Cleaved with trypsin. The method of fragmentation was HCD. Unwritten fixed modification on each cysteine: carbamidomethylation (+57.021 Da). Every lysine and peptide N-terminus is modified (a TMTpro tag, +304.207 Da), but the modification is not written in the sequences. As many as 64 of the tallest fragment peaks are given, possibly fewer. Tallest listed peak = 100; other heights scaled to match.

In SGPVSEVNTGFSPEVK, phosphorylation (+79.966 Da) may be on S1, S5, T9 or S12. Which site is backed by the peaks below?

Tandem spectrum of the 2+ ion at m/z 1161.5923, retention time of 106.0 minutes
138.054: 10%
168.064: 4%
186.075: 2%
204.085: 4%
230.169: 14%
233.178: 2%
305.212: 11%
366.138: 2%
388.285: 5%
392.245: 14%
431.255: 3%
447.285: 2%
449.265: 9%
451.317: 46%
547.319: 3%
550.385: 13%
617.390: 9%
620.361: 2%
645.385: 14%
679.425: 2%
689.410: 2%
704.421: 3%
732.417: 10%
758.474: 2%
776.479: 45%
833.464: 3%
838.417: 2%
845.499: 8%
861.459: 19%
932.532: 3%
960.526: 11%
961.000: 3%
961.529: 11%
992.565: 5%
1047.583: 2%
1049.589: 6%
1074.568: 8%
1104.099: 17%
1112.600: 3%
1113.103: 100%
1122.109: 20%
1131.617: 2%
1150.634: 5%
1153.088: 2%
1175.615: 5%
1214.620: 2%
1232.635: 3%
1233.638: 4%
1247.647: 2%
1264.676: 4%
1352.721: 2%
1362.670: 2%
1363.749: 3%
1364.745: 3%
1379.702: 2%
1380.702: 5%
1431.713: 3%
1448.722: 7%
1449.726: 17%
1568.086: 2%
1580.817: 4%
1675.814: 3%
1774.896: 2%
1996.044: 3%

Take b9 at 1175.615, b10 at 1232.635 and b11 at 1379.702: this evidence fits S12 and not T9. b5 at 732.417, b6 at 861.459 and b7 at 960.526 will fit S12 but will not fit S5. On the basis of b1 at 392.245, b4 at 645.385 and b6 at 861.459, the site that fits is S12, not S1. The modified site is S12, giving SGPVSEVNTGFS(ph)PEVK.

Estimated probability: 99%
Marked peaks: 451.317 -> y1; 776.479 -> y4; 861.459 -> b6; 645.385 -> b4; 392.245 -> b1; 550.385 -> y2; 305.212 -> cleaved tag; 961.529 -> b7 13C; 960.526 -> b7; 732.417 -> b5; 449.265 -> b2; 617.390 -> a4; 845.499 -> y5-H3PO4; 1074.568 -> b8; 1448.722 -> b12-H3PO4; 1049.589 -> y7-H3PO4; 1150.634 -> y8-H3PO4; 1175.615 -> b9; 992.565 -> y6-H3PO4; 1264.676 -> y9-H3PO4; 1233.638 -> b10 13C; 833.464 -> a6; 932.532 -> a7; 1364.745 -> y10-H3PO4 13C; 1363.749 -> y10-H3PO4; 1232.635 -> b10; 704.421 -> a5; 1112.600 -> precursor-H3PO4(2+); 431.255 -> b2-H2O; 679.425 -> y3; 758.474 -> y4-H2O; 1379.702 -> b11; 1214.620 -> b10-H2O